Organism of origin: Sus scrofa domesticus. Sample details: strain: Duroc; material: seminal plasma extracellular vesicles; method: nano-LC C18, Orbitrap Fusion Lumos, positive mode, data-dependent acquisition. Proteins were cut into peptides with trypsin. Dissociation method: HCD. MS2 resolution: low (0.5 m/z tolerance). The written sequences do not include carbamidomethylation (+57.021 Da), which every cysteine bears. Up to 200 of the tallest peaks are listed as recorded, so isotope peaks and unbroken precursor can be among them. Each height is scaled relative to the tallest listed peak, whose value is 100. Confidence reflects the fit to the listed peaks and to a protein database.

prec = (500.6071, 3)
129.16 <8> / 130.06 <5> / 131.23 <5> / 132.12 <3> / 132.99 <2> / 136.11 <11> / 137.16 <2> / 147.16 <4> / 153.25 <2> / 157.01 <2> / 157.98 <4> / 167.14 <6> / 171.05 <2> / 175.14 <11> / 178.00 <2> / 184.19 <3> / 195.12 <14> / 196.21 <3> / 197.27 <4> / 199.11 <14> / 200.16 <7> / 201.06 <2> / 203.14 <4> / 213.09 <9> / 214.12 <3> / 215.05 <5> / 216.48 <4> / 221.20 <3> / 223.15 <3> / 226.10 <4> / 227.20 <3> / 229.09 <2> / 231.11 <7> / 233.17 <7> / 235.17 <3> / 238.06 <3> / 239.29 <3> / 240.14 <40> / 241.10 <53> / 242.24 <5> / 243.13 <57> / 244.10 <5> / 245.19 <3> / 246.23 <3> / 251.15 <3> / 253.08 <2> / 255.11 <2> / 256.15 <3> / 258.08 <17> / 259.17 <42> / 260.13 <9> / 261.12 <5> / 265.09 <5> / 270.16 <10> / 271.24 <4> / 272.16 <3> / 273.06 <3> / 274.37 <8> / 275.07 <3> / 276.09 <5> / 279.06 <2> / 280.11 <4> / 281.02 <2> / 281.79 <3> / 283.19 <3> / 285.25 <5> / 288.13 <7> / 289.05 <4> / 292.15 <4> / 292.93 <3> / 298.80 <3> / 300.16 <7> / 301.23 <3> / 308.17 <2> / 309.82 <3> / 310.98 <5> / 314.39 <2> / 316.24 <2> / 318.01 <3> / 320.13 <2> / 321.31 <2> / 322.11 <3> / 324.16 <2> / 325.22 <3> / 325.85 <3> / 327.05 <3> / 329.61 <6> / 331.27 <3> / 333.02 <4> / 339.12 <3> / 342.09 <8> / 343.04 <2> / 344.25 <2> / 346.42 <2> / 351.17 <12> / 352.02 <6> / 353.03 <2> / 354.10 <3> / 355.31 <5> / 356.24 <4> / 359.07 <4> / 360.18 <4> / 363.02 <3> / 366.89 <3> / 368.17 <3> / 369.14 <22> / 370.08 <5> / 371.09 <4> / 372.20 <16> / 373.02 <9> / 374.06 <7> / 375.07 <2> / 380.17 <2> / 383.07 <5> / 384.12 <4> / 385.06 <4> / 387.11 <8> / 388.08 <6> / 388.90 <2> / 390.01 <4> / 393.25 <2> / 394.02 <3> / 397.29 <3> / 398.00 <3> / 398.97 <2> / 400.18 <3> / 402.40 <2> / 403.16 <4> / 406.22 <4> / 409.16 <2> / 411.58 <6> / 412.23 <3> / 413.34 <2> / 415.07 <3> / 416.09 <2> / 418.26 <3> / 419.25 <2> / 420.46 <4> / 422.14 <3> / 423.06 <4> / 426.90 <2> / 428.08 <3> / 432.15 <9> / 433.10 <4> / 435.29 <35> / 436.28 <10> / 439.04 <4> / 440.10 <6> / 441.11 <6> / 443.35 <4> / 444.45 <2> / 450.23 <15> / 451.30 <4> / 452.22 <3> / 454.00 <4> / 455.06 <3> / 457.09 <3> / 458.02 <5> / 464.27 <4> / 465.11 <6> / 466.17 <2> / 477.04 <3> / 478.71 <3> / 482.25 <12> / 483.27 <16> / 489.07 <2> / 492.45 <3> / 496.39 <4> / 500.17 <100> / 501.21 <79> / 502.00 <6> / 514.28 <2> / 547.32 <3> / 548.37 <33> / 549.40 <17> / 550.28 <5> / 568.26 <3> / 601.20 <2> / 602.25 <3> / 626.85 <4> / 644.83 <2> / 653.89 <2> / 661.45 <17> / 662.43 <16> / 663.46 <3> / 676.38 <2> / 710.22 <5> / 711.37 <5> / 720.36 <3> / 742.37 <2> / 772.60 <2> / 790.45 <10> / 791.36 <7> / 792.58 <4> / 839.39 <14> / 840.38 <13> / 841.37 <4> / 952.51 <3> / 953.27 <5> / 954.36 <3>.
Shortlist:
  GHPASPYEIIFLR | 99%
Modifications: none
Chemical formula: C71H106N18O18
Intensity explained: 16%
Bonds covered: 10 of 12
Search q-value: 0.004
Termini: one end was not made by the enzyme
Order not fixed by the main ion series: G1-H2, A4-S5
Ion assignments:
  435.29 y3
  548.37 y4
  661.45 y5
  450.23 b5
  195.12 b2
  839.39 b8
  136.11 immonium Y
  175.14 y1
  436.28 y3 iso1
  790.45 y6
  270.16 y2-H2O
  274.37 b6++
  288.13 y2
  167.14 a2
  292.15 b3
  451.30 b5 iso1
  547.32 b6
  952.51 b9